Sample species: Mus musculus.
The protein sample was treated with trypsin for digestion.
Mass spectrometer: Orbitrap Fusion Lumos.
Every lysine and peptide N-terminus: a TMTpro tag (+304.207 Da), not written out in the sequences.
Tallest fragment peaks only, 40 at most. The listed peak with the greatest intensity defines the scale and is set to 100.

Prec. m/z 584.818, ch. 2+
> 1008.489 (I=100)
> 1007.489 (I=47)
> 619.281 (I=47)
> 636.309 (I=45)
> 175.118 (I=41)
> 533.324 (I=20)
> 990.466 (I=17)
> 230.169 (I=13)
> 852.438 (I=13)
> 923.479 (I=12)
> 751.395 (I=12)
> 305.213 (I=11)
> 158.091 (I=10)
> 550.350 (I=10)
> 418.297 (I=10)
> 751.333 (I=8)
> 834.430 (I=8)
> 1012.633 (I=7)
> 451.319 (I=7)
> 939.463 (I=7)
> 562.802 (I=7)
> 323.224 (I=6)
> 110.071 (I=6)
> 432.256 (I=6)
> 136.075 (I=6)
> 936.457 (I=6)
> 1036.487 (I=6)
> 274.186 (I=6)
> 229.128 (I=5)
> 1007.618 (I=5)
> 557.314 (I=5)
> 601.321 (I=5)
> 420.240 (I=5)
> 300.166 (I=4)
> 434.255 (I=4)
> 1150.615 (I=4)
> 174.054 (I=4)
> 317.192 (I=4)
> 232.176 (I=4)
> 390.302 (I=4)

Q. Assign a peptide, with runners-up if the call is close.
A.
#1 IDW(diox)TAAR: 90%

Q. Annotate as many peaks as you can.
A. y1 = 175.118 | y3 = 317.192 | y5 = 636.309 | y6 = 751.333 | b1 = 418.297 | b2 = 533.324 | b3 = 751.395 | b4 = 852.438 | b5 = 923.479 | y1-NH3 = 158.091 | y2-NH3 = 229.128 | y3-NH3 = 300.166 | y5-NH3 = 619.281 | b4-H2O = 834.430 | a1 = 390.302 | whole tag = 305.213

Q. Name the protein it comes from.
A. Resistin (Retn, Q99P87), residues 100 to 106.

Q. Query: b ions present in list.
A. b1, b2, b3, b4 and b5.

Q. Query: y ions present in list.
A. y1, y3, y5 and y6.

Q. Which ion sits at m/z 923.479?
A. The signal at m/z 923.479 is annotated b5: the first 5 residues (IDWTA), charge 1+.